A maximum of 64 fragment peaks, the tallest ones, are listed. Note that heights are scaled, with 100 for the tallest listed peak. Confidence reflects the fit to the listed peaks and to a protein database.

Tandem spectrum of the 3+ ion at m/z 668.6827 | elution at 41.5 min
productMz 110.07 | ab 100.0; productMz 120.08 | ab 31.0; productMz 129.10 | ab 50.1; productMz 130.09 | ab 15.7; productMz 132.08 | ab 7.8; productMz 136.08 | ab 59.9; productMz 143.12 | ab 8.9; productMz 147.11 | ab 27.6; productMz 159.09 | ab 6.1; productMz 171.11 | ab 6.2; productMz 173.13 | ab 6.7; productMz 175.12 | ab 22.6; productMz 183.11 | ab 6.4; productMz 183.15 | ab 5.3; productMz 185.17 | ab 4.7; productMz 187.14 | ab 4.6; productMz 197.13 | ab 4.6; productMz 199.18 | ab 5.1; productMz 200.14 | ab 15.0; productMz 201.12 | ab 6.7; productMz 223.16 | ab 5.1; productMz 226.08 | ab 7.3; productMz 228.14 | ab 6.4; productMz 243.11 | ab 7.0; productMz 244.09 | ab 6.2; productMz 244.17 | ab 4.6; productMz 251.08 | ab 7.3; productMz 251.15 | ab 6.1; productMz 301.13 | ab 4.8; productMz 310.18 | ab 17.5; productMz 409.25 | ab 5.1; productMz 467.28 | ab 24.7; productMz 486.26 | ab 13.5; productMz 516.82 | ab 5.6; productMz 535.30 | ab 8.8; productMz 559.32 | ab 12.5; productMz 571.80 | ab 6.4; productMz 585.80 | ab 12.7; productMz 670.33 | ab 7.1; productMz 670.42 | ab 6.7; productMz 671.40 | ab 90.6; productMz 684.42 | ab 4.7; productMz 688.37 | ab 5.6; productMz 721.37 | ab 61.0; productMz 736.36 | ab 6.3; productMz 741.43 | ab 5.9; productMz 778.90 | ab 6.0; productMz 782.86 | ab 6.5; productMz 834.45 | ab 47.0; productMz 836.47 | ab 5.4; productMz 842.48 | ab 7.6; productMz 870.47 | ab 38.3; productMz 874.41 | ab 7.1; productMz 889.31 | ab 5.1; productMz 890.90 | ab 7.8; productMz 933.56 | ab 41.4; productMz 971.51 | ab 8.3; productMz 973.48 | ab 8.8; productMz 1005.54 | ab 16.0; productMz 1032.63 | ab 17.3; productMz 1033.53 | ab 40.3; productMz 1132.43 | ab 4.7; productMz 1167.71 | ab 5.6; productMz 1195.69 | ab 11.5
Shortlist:
1) SRLEVVGEYHLGEFVNR: 99%
Formula: C89H138N26O27 | Monoisotopic mass: 2003.0225 Da | Share of listed intensity explained: 48% | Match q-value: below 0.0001 | Observed mass: 2003.026 Da
Peak labels: 175.12 is y1; 535.30 is y4; 721.37 is y6; 834.45 is y7; 971.51 is y8; 741.43 is b7; 870.47 is b8; 1033.53 is b9; 585.80 is b10 2+; 842.48 is a8; 1005.54 is a9; 143.12 is int(LG-CO); 171.11 is int(LG); 223.16 is int(HL-CO); 251.15 is int(HL); 301.13 is int(YH); 110.07 is imm(H); 120.08 is imm(F); 136.08 is imm(Y)

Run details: Protein cleavage by trypsin. The technique used to fragment the peptides was HCD.